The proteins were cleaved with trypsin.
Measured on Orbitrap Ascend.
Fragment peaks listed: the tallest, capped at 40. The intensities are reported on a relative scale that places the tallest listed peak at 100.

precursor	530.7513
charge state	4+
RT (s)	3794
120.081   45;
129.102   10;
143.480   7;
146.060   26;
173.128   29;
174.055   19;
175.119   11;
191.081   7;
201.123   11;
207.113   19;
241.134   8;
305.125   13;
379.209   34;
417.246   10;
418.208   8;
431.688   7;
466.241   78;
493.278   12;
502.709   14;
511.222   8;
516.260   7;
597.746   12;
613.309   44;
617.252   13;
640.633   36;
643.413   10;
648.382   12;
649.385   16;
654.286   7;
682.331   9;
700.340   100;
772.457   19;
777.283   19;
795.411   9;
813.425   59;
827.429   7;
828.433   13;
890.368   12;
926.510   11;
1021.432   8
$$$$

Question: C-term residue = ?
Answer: R, that is, arginine.

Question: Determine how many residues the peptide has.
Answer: The peptide is 18 residues long.

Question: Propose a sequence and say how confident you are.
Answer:
1) GNKDSDC(cam)LNW(kyn)LLSFSGFR: 0.90

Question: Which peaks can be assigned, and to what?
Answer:
120.081	imm F
173.128	int(LS-28)
175.119	y1
201.123	int(LS)
305.125	int(NW(kyn))
379.209	y3
418.208	int(LNW(kyn))
466.241	y4
502.709	b9(2+)
597.746	b10(2+)
613.309	y5
617.252	b6
654.286	b11(2+)
682.331	y6-18
700.340	y6
777.283	b7
795.411	y7-18
813.425	y7
890.368	b8
926.510	y8

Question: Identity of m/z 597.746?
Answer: m/z 597.746 represents b10(2+), namely the first 10 residues (GNKDSDCLNW), charge 2+.